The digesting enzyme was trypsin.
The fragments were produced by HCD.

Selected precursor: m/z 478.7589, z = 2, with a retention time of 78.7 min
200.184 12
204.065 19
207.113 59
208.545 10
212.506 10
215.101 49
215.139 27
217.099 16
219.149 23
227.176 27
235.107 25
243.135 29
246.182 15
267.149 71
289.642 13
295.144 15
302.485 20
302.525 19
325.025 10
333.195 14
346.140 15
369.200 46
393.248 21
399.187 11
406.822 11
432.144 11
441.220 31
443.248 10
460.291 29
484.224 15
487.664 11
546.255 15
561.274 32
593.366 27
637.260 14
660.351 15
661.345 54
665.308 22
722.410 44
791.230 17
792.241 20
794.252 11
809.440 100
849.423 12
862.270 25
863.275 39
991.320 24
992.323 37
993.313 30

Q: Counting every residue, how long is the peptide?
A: Peptide length = 8 residues.

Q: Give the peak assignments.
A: y2 = 246.182; y3 = 393.248; y5 = 593.366; y6 = 722.410; y7 = 809.440; b2 = 235.107; b2-H2O = 217.099; b3-H2O = 346.140; b5-H2O = 546.255; a2 = 207.113

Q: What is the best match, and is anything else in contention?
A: FSELSFVK, near certain, 99%

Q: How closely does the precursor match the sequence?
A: Theoretical m/z 478.7580; mass error +1.8 ppm.

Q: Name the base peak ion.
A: The signal at m/z 809.440 corresponds to y7, namely the last 7 residues (SELSFVK), charge 1+.

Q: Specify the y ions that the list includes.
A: y2, y3, y5, y6 and y7.